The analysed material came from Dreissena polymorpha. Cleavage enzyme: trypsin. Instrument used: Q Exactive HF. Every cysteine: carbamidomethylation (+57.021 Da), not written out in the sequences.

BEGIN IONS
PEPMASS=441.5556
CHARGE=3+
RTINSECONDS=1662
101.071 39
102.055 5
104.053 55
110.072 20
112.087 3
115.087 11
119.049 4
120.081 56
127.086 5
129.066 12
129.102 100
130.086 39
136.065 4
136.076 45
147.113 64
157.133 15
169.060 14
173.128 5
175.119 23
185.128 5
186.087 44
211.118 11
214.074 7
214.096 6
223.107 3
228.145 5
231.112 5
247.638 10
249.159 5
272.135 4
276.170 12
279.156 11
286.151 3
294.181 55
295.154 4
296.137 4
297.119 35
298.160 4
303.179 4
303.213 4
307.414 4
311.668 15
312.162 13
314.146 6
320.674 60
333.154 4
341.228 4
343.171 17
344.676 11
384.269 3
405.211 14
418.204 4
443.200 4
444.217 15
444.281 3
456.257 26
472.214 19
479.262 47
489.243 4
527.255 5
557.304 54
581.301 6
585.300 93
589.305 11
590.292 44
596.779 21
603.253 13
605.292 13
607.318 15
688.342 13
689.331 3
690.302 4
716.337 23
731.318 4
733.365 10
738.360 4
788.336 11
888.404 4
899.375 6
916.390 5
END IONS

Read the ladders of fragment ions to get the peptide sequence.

Charge 3+ and m/z 441.5556 put the neutral mass of the precursor at 1321.645 Da.

Here is the y series, read from the C-terminus and starting from water plus a proton (19.018):
y1 147.113: +128.095 = K
y2 294.181: +147.068 = F
y4 479.262: +185.081 = a mass that would fit A + N, or G + Q
y5 607.318: +128.056 = Q
y6 738.360: +131.042 = M
Delta (MH+ - last y): 584.29 = an open gap

b ladder, starting at 1.007 for a proton, read from the N-terminus:
b2 185.128: +184.121 = a mass that would fit A + L/I
b3 341.228: +156.100 = R
b4 456.257: +115.029 = D
b5 585.300: +129.043 = E
b6 716.337: +131.037 = M

Result: {184.121}RDEMQ{185.081}FK, incomplete where a mass is shown.

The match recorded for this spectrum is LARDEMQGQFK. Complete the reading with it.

184.121 = LA (calculated 184.121)
185.081 = GQ (calculated 185.080)
The peptide's calculated mass is 1321.645 Da.

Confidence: 99%
What each peak is: 147.113: y1, 294.181: y2, 479.262: y4, 607.318: y5, 738.360: y6, 605.292: y10^2+, 185.128: b2, 341.228: b3, 456.257: b4, 585.300: b5, 716.337: b6, 129.102: y1-H2O, 130.086: y1-NH3, 276.170: y2-H2O, 405.211: y3-NH3, 590.292: y5-NH3, 596.779: y10-NH3^2+, 157.133: a2, 557.304: a5, 688.342: a6, 186.087: int. QG, 228.145: int. AR, 272.135: int. RD, 314.146: int. QGQ, 333.154: int. GQF, 343.171: int. ARD, 472.214: int. ARDE, 101.071: immonium Q, 102.055: immonium E, 104.053: immonium M, 112.087: immonium R-NH3, 120.081: immonium F